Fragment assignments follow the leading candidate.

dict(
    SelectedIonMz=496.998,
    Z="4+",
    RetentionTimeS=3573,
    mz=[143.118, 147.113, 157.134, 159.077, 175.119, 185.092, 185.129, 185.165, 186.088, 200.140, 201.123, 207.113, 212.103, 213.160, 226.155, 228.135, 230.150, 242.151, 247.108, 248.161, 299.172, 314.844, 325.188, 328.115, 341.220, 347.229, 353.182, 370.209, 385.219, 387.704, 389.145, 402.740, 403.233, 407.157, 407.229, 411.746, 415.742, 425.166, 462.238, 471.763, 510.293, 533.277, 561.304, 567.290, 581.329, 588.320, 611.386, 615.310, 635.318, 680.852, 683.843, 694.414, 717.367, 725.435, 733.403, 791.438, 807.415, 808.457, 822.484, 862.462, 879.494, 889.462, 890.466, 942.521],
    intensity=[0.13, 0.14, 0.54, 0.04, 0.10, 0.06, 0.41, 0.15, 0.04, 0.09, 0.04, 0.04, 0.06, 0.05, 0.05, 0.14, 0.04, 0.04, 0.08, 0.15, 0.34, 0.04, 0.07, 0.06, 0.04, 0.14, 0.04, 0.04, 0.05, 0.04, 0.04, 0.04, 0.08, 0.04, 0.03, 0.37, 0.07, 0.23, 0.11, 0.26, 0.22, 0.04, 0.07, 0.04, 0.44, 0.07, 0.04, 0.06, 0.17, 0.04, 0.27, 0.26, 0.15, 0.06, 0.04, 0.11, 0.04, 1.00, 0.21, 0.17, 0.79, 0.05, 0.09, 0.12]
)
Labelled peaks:
175.119  y1+
185.165  a2+
213.160  b2+
314.844  y7+++
341.220  b3+
353.182  y8+++
471.763  y7++
588.320  y4+
635.318  y10++
683.843  y11++
717.367  y5+
942.521  y7+
Best match: IVQYDPPDDPKEYIHR (confidence 99%)
Calculated monoisotopic mass: 1983.9690 Da | Intensity explained: 16% | Bond coverage: 9 of 15 | From protein: ATP-dependent RNA helicase DDX18 (DDX18, Q9NVP1) | Location: 497-512 | Taxon: Homo sapiens | Measured neutral mass: 1983.963 Da | Termini: one end was not made by the enzyme | Order taken from the database: I1-V2, Y4-D5, P7-D8, P10-K11, Y13-H15

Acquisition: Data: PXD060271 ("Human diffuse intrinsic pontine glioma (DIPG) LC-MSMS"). In terms of species, the sample is from Homo sapiens. Recorded for this sample: material: cells; extract: anti-Flag immunoprecipitation. Protease: trypsin. Setup: Q Exactive HF, HCD.